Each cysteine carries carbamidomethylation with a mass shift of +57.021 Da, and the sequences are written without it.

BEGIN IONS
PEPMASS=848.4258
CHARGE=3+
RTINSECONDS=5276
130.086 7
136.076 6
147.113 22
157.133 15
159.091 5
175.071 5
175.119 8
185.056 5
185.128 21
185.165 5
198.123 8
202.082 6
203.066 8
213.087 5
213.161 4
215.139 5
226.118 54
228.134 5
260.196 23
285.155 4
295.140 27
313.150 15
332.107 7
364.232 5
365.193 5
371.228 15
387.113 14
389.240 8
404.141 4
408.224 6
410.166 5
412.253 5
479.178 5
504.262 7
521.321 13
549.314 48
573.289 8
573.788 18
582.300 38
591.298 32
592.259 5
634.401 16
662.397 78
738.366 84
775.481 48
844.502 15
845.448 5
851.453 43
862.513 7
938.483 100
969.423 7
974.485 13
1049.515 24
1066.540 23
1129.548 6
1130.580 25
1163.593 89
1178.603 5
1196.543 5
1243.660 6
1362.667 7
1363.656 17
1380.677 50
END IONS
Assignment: LAVQHILSNSDSDPQSIFSDELK - 99%
Mods: none
Chemical formula: C110H175N29O40
Calculated mass: 2542.2551 Da
Precursor mass error: +0.2 ppm
Explained intensity: 88%
Bond coverage: 16 of 22
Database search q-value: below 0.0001
Protein match: Geranylgeranyl transferase type-2 subunit alpha (KK1_010923, A0A151TX80)
Precursor neutral mass: 2542.256 Da
Assignments:
y1+	147.113
y2+	260.196
y3+	389.240
y4+	504.262
y5+	591.298
y6+	738.366
y7+	851.453
y8+	938.483
y9+	1066.540
y10+	1163.593
y10++	582.300
b2+	185.128
b4+	412.253
b5+	549.314
b6+	662.397
b7+	775.481
b8+	862.513
b13+	1380.677
y1-NH3+	130.086
y3-H2O+	371.228
y5-H2O+	573.289
y9-NH3+	1049.515
y10-NH3++	573.788
b8-H2O+	844.502
b13-H2O+	1362.667
b13-NH3+	1363.656
a2+	157.133
a5+	521.321
a6+	634.401
int. SD-CO	175.071
int. SD-H2O	185.056
int. PQ-CO	198.123
int. SN	202.082
int. SD	203.066
int. DP	213.087
int. PQ	226.118
int. VQ	228.134
int. PQS-H2O	295.140
int. PQS	313.150
int. SDE	332.107
int. HIL	364.232
int. VQH	365.193
int. SNSD	404.141
int. FSDE	479.178

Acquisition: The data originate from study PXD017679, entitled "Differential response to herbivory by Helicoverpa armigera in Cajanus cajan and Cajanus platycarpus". The sample derives from Cajanus cajan. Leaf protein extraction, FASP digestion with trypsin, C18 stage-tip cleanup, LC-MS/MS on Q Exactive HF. Sample conditions: material: leaf. The digestion used trypsin. Instrument: Q Exactive HF.